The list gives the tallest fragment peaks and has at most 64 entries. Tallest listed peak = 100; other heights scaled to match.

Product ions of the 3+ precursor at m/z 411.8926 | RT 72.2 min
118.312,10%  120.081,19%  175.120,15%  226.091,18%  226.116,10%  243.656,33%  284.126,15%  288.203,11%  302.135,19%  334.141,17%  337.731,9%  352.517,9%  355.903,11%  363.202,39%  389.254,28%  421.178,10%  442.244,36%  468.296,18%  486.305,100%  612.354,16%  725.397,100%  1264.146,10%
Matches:
1) VSDFADIPTLR, probability 90%
PTMs: none
Chemical formula: C55H88N14O18
Precursor mass error: +12.8 ppm
Intensity explained: 50%
Bond coverage: 5 of 10
Protein match: Mimecan (OGN, A0A6J0UNM0)
Taxon: Pogona vitticeps
Residues whose order the peaks leave open: V1-D3, F4-I7
Peak annotations:
  175.12 y1 +R
  288.20 y2 +L
  389.25 y3 +T
  486.31 y4 +P
  243.66 y4^2
  302.14 b3 +VSD
  468.30 y4-H2O
  284.13 b3-H2O
  334.14 internal DFA
  120.08 F immonium

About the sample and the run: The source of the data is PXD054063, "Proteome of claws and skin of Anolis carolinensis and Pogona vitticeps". The study covers Anolis carolinensis and Pogona vitticeps. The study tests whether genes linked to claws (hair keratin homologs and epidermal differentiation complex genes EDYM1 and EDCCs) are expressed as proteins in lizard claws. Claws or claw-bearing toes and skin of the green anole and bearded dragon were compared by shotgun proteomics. The sample: material: back skin. The digesting enzyme was trypsin. The spectra come from Orbitrap Exploris 480, and fragmentation was by HCD.